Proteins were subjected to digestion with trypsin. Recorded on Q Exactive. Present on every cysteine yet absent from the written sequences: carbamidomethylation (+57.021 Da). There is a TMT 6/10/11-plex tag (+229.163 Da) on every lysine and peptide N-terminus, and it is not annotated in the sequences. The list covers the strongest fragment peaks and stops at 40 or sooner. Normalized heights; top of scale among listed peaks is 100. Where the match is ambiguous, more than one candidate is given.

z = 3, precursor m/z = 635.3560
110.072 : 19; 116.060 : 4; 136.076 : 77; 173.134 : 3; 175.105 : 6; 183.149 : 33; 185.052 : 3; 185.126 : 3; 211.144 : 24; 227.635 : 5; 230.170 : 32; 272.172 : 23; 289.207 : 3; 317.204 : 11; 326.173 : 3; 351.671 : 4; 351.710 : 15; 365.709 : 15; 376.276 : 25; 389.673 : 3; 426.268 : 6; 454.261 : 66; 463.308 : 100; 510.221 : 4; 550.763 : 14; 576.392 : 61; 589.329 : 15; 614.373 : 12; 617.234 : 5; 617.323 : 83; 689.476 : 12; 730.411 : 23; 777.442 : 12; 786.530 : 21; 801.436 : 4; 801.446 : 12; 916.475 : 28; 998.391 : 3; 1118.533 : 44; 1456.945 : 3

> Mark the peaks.
463.308 y2; 617.323 b3; 136.076 imm(Y); 454.261 b2; 576.392 y3; 1118.533 b8; 183.149 int(PL-CO); 230.170 intact tag; 916.475 b6; 376.276 y1; 211.144 int(PL); 730.411 b4; 786.530 y5; 110.072 imm(H); 589.329 a3; 365.709 b4 2+; 550.763 b8-H2O 2+; 801.446 b5; 689.476 y4; 317.204 b1; 426.268 a2; 227.635 b2 2+; 326.173 int(DPL); 289.207 a1

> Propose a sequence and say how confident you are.
  SHYLADSDPLISK 0.99

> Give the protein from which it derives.
Actin-binding LIM protein 3 (ABLIM3, O94929), residues 570 to 582.

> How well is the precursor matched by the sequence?
The calculated m/z comes out at 635.3558, for an error of +0.3 ppm.

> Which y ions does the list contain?
y1, y2, y3, y4 and y5.

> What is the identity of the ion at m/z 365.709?
The signal at m/z 365.709 corresponds to b4 2+, namely the first 4 residues (SHYL), charge 2+.